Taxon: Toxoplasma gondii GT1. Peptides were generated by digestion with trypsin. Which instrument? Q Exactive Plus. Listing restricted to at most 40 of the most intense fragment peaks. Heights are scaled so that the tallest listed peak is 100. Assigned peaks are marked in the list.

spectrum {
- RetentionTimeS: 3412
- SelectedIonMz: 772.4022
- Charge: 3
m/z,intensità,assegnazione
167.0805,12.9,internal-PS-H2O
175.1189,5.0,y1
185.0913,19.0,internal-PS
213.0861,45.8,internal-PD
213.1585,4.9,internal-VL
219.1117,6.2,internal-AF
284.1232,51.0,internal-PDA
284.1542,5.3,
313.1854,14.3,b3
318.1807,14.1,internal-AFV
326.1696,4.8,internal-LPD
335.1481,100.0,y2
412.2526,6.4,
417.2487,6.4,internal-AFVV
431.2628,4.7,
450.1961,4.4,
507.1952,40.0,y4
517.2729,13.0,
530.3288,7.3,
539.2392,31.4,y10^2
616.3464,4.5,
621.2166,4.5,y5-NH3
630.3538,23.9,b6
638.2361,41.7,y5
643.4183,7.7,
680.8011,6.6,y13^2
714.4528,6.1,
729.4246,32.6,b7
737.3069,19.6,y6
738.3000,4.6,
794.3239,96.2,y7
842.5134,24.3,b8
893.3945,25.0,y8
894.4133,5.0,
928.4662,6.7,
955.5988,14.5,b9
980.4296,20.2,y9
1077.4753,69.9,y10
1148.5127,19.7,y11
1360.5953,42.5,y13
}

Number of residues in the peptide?
Residue count: 22.

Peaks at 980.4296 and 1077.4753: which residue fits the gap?
Subtraction gives 97.0457, which matches the residue mass of proline (P) (97.0528).

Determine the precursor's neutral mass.
2314.185 Da, where the mass equals 3 times (m/z − 1.00728).

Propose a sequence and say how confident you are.
* IAQAFVVLLPDAPSVGVMGDC[Carbamidomethyl]R, 99%

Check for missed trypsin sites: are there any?
Zero.